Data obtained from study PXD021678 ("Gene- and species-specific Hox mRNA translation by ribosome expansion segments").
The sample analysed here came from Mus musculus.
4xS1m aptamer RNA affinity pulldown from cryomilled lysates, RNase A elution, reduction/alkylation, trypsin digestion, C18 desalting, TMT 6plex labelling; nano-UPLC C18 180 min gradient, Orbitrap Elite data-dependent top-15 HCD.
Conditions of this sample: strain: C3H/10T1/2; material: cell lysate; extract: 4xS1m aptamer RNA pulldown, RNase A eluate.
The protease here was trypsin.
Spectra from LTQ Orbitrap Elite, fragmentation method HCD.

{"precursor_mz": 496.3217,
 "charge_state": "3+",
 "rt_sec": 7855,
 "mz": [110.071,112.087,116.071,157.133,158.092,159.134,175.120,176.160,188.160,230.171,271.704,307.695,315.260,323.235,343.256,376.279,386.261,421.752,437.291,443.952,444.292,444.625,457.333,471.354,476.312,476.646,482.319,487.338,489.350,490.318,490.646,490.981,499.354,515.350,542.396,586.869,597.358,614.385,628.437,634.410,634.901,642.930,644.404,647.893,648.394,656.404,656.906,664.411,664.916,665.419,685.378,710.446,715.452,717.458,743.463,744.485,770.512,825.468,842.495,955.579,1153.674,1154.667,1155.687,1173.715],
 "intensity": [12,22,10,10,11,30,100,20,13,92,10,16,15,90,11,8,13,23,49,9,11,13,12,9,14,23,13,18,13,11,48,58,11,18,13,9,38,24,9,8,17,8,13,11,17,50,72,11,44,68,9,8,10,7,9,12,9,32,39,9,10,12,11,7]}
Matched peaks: {"175.12": "y1", "323.24": "y3 2+", "437.29": "y5 2+", "343.26": "b1", "499.35": "b2", "614.39": "b3", "307.70": "b3 2+", "842.50": "b5", "421.75": "b5 2+", "955.58": "b6", "158.09": "y1-NH3", "515.35": "y2-NH3", "628.44": "y3-NH3", "743.46": "y4-NH3", "597.36": "b3-NH3", "710.45": "b4-NH3", "825.47": "b5-NH3", "315.26": "a1", "490.32": "precursor-H2O 3+", "490.65": "precursor-NH3 3+", "471.35": "int. LK(+229.16)", "112.09": "Imm-R-NH3", "230.17": "intact tag", "490.98": "precursor-NH3 3+ 13C"}
ID: (+229.16)-IRDIDLK(+229.16)R [secure]
Molecular formula: C60[13C]8H121N17[15N]2O17
Calculated monoisotopic mass: 1485.9397 Da
Mass error: +2.4 ppm
Explained intensity: 53%
Bond coverage: 6 of 7
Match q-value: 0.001
Organism: Mus musculus
Order not shown by the fragments: I4-D5